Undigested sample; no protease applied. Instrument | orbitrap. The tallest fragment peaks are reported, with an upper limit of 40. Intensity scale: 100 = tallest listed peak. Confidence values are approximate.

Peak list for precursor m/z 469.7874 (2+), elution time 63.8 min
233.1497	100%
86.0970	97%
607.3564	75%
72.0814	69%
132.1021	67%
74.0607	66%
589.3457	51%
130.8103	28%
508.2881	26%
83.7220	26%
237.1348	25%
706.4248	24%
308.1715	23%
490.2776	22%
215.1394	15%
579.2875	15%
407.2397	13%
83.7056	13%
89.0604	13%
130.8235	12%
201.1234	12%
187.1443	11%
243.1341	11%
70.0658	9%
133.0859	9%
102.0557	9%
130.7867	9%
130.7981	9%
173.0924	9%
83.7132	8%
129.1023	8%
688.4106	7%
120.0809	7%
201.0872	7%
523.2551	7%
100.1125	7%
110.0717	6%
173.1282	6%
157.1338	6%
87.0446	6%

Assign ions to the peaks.
132.1021 y1 +L, 233.1497 y2 +T, 237.1348 b2 +VH, 308.1715 b3 +A, 407.2397 b4 +V, 508.2881 b5 +T, 607.3564 b6 +V, 706.4248 b7 +V, 215.1394 y2-H2O, 490.2776 b5-H2O, 589.3457 b6-H2O, 688.4106 b7-H2O, 173.1282 int. VT-CO, 201.1234 int. VT, 72.0814 imm(V), 74.0607 imm(T), 86.0970 imm(L/I), 110.0717 imm(H)

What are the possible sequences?
VHAVTVVTL
Estimated confidence: 99%
Other contenders: none

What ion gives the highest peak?
The peak at m/z 233.1497 is assigned to y2, which represents the last 2 residues (TL), charge 1+.